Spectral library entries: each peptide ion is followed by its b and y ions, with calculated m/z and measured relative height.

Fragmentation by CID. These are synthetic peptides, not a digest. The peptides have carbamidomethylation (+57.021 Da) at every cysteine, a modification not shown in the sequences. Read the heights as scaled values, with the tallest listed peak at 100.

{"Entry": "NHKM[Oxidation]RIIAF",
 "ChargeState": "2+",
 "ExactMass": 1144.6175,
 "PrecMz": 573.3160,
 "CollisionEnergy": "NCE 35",
 "x": [166.09,237.12,252.11,350.21,380.20,398.72,447.77,455.26,463.29,490.78,516.29,527.24,619.39,683.34,766.43,796.42,894.52,909.51,980.55],
 "y": [4.0,4.0,36.0,2.0,6.0,14.0,8.0,100.0,6.0,94.0,26.0,4.0,8.0,2.0,20.0,12.0,34.0,6.0,2.0],
 "label": ["y1","y2","b2","y3","b3","b6++","y7++","b7++","y4","b8++","y8++","b4","y5","b5","y6","b6","y7","b7","b8"]}

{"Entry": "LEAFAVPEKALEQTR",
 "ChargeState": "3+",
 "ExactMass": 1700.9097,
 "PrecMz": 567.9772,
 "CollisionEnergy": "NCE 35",
 "x": [175.12,243.13,267.14,276.17,314.17,323.68,359.20,404.23,461.24,487.77,493.27,528.79,532.28,533.27,536.29,585.33,585.83,631.34,646.35,649.85,694.88,713.88,717.39,728.40,730.40,764.41,794.92,985.54,1056.57,1169.66,1170.65],
 "y": [4.0,3.0,2.0,21.0,1.0,11.0,13.0,38.0,1.0,1.0,13.0,81.0,3.0,100.0,6.0,44.0,31.0,14.0,50.0,31.0,1.0,21.0,28.0,2.0,3.0,21.0,3.0,11.0,15.0,2.0,2.0],
 "label": ["y1","b2","y4++","y2","b3","y5++","y6++","y3","b4","y8++","b9++","b10++","b5","y4","y9++","b11++","y10++","b6","y5","b12++","y12++","b13++","y6","b7","y13++","b14++","y14++","b9","b10","b11","y10"]}

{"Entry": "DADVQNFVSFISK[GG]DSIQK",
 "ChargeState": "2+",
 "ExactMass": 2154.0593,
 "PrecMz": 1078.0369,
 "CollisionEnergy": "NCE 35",
 "x": [302.10,388.26,401.17,475.29,529.23,590.31,633.84,643.27,683.37,756.91,783.38,790.34,813.93,832.45,840.90,877.96,884.41,889.41,919.48,927.49,940.95,976.44,985.00,1004.98,1020.52,1032.57,1123.51,1179.64,1236.59,1266.67,1323.62,1365.74,1512.81,1565.76,1626.85,1680.79,1754.91,1880.90],
 "y": [1.0,2.0,3.0,12.0,4.0,14.0,1.0,4.0,2.0,3.0,2.0,17.0,5.0,13.0,3.0,6.0,2.0,16.0,82.0,18.0,2.0,6.0,11.0,3.0,33.0,32.0,5.0,30.0,14.0,100.0,4.0,45.0,18.0,3.0,22.0,7.0,6.0,3.0],
 "label": ["b3","y3","b4","y4","b5","y5","y10++","b6","y11++","y12++","b13++","b7","y13++","y6","b14++","y14++","b15++","b8","y7","y15++","b16++","b9","y16++","b17++","y17++","y8","b10","y9","b11","y10","b12","y11","y12","b13","y13","b14","y14","b16"]}